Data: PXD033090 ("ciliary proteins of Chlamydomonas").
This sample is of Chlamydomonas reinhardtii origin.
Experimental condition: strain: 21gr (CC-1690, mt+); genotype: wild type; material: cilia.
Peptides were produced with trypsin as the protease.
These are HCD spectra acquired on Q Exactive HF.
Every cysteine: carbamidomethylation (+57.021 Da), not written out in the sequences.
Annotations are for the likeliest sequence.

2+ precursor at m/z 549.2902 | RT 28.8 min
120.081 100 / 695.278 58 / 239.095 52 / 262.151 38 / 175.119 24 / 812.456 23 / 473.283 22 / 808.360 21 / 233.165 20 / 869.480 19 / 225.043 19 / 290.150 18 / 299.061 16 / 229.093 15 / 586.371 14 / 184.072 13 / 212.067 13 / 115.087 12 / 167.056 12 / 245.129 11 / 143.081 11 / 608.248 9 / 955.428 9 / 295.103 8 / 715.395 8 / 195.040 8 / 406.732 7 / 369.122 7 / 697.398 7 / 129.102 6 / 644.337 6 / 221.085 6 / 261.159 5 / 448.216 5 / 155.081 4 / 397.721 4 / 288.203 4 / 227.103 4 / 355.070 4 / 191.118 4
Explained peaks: y1 = 175.119; b2-NH3 = 212.067; b2 = 229.093; y2 = 288.203; y7^2+ = 406.732; y4 = 473.283; y5 = 586.371; y6-H2O = 697.398; y7 = 812.456; y8 = 869.480
Likeliest peptide: NNGPELNAIR (0.99)
Mods: none; Molecular formula: C45H76N16O16; Calculated monoisotopic mass: 1096.5625 Da; Error: +3.0 ppm; Cleavages seen: 6 of 9; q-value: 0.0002; Protein match: Intraflagellar transport protein 172 (IFT172, Q5DM57); Location: 1722-1731; Precursor neutral mass: 1096.566 Da